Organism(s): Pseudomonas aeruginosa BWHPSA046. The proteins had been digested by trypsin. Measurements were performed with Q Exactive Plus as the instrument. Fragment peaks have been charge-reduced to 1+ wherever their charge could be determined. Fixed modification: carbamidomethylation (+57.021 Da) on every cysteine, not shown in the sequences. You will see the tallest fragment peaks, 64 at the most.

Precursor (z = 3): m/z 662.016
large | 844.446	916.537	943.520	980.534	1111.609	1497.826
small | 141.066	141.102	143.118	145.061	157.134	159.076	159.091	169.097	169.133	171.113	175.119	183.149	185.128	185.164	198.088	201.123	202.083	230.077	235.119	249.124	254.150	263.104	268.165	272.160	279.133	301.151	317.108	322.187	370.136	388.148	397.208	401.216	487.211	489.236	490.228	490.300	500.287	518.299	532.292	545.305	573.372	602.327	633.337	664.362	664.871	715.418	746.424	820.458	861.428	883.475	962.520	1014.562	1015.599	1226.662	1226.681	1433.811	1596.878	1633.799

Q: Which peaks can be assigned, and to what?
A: y1 at 175.12; y4 at 532.29; y5 at 633.34; y6 at 746.42; y7 at 883.48; y8 at 980.53; y10 at 1226.66; y11^2+ at 664.36; y13 at 1497.83; y14 at 1596.88; b2 at 159.08; b5 at 388.15; b6 at 487.21; y8-CH4SO at 916.54; y8-H2O at 962.52; y9-CH4SO at 1015.60; y13-CH4SO at 1433.81; b2-H2O at 141.07; b3-H2O at 198.09; b5-H2O at 370.14; internal-GL-CO at 143.12; internal-SG at 145.06; internal-GL at 171.11; internal-SGG at 202.08; internal-GGD at 230.08; internal-PH at 235.12; internal-TF at 249.12; internal-GLT-H2O at 254.15; internal-GLT at 272.16; internal-SGGD at 317.11; y11^2+ isotope at 664.87

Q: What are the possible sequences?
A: ASGGDVGLTFVPHLTPM[Oxidation]IR (confidence 0.99)

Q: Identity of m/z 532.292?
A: m/z 532.292 is labelled y4, which refers to the last 4 residues (PMIR), charge 1+.